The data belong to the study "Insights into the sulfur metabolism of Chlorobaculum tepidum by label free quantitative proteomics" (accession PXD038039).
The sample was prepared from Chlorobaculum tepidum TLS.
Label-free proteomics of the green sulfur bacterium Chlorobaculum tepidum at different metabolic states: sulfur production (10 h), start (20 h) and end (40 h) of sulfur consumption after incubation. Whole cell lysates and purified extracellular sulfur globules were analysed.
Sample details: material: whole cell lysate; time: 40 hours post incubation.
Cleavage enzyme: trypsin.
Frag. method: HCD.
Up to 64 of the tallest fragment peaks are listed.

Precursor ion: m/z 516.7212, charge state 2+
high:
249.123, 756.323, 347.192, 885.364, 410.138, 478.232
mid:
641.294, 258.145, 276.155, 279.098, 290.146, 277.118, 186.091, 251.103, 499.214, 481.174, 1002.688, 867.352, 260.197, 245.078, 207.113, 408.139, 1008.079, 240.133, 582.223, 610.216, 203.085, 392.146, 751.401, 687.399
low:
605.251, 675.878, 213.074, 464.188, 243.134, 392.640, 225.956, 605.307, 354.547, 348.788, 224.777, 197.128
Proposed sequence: FEDYMAEK
Probability correct: 99%
Next best: none
PTMs: none
Backbone bonds with an ion: 6 of 7
Protein match: Glycogen phosphorylase family protein (CT1596, Q8KC30)
Location: 73-80
Taxon: Chlorobaculum tepidum
Observed mass: 1031.428 Da
Peaks accounted for:
| m/z | ion |
|---|---|
| 249.123 | a2 |
| 756.323 | y6 |
| 347.192 | y3 |
| 885.364 | y7 |
| 410.138 | internal DYM |
| 478.232 | y4 |
| 641.294 | y5 |
| 258.145 | y2-H2O |
| 276.155 | y2 |
| 279.098 | internal DY |
| 277.118 | b2 |
| 251.103 | internal DY-CO |
| 481.174 | internal DYMA |
| 867.352 | y7-H2O |
| 245.078 | internal ED |
| 408.139 | internal EDY |
| 203.085 | internal MA |
| 392.146 | b3 |